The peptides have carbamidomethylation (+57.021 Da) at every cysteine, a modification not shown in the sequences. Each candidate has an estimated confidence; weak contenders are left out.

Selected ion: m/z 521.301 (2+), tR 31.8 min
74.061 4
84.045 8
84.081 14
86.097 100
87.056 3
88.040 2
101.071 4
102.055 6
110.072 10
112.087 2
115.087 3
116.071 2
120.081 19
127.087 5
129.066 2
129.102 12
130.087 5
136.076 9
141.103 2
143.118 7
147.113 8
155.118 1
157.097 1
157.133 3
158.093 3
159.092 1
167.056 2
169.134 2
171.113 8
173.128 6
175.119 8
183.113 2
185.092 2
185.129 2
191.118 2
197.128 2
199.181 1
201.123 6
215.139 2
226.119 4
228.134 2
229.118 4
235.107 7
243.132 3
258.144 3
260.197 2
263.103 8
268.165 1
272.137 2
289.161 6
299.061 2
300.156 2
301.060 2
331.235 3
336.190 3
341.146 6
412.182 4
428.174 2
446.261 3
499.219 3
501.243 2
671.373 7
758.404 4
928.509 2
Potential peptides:
#1 LGLSPQDALK - 0.99
Modified residues: none | Chemical formula: C46H80N12O15 | Calculated mass: 1040.5866 Da | Explained intensity: 64% | Backbone bonds with an ion: 8 of 9 | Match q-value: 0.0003 | Observed mass: 1040.587 Da | Order not shown by the fragments: P5-Q6
Explained peaks:
84.045,Imm-Q-17
84.081,Imm-K-17
86.097,Imm-L/I
88.040,Imm-D
101.071,Imm-Q
129.102,y1-18
130.087,y1-17
143.118,a2
147.113,y1
157.097,int(SP-28)
157.133,int(AL-28)
171.113,b2
173.128,int(LS-28)
183.113,int(LS-18)
185.092,int(SP)
185.129,int(AL)
201.123,int(LS)
226.119,int(PQ)
258.144,int(GLS)
260.197,y2
300.156,int(DAL)
331.235,y3
336.190,y6^2
341.146,int(PQD)
412.182,int(PQDA)
428.174,int(SPQD)
446.261,y4
671.373,y6
758.404,y7
928.509,y9

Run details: The proteins had been digested by trypsin. The fragments were produced by HCD.